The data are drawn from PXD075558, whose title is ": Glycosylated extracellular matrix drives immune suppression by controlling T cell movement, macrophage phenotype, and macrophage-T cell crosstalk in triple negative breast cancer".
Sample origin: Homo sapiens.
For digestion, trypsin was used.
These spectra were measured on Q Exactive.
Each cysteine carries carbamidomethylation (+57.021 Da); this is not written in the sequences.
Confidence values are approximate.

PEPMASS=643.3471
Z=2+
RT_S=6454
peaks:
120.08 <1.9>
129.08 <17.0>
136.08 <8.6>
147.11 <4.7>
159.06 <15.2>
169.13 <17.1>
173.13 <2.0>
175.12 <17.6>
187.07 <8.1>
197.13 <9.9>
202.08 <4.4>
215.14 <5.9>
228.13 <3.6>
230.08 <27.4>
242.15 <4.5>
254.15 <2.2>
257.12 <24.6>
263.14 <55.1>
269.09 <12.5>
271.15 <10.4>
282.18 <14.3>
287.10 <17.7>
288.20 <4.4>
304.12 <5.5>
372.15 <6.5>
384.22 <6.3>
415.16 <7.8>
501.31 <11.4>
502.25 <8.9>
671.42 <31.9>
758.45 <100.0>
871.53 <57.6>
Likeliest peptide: [+43.0058]-DAGQISGLNVLR (80%)
Ions assigned: {"175.12": "y1", "288.20": "y2", "501.31": "y4", "671.42": "y6", "758.45": "y7", "871.53": "y8", "230.08": "b2", "287.10": "b3", "415.16": "b4", "269.09": "b3-H2O", "202.08": "a2", "228.13": "LN internal", "242.15": "QI internal", "257.12": "AGQ internal", "384.22": "GLNV internal"}